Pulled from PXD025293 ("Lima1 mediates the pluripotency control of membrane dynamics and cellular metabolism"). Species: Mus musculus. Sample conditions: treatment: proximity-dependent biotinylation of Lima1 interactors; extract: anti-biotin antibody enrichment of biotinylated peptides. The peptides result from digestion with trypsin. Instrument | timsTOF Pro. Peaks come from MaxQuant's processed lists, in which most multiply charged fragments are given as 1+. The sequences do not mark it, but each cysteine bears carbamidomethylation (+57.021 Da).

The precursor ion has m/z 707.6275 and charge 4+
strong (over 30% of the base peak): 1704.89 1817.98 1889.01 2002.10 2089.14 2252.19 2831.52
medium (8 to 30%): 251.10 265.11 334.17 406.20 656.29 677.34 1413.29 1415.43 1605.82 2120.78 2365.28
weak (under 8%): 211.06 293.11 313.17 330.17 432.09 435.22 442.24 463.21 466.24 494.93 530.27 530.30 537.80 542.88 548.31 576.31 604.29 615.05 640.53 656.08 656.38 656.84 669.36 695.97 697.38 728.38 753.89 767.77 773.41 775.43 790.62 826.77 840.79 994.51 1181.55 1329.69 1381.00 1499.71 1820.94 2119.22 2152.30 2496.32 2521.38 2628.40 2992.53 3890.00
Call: GIYEIYSLALVTWRDCLFRPLNK
ID confidence: highly likely
Share of listed intensity explained: 49%
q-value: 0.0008
From protein: Cullin-1 (Cul1, Q9WTX6)
Residues: 155-177
Organism: Mus musculus
Observed mass: 2826.481 Da
Identified fragments: internal-YS = 251.10, internal-YE = 293.11, b3 = 334.17, internal-IYE = 406.20, a4 = 435.22, b4 = 463.21, a5 = 548.31, b5 = 576.31, y12 = 1605.82, y13 = 1704.89, y14 = 1817.98, y15 = 1889.01, y16 = 2002.10, y17 = 2089.14, y18 = 2252.19, y19 = 2365.28